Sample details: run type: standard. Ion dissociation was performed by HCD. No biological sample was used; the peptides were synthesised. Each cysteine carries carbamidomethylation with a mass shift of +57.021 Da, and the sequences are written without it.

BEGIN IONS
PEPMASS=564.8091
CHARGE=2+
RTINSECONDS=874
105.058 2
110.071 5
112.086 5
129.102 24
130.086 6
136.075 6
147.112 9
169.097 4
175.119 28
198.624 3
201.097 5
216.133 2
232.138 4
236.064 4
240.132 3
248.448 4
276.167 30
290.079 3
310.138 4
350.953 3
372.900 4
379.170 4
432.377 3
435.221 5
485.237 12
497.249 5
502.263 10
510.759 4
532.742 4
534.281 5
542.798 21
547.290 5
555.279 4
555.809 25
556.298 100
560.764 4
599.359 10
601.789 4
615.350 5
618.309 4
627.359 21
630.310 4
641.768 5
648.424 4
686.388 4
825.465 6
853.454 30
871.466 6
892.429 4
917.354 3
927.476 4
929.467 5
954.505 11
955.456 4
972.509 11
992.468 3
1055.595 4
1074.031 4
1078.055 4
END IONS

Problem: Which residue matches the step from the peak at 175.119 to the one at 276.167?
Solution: The spacing of 101.048 matches threonine (T), whose residue mass is 101.048.

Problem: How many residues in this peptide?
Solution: It has 9 residues.

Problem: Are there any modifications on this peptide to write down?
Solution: No modifications to list.

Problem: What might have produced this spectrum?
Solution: RTQQIPETR
Conf.: 0.99

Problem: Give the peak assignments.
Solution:
- imm R-NH3, 112.086
- y1, 175.119
- y2, 276.167
- y4-NH3, 485.237
- b4-NH3, 497.249
- y4, 502.263
- parent-H2O^2, 555.809
- parent-NH3^2, 556.298
- y5, 615.350
- b5, 627.359
- a7, 825.465
- b7, 853.454
- y7, 871.466
- b8, 954.505
- y8, 972.509

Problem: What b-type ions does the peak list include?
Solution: b5, b7 and b8.

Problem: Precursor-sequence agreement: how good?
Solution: Since the calculated m/z is 564.8096, the error works out to -0.9 ppm.

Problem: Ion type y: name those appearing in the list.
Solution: y1, y2, y4, y5, y7 and y8.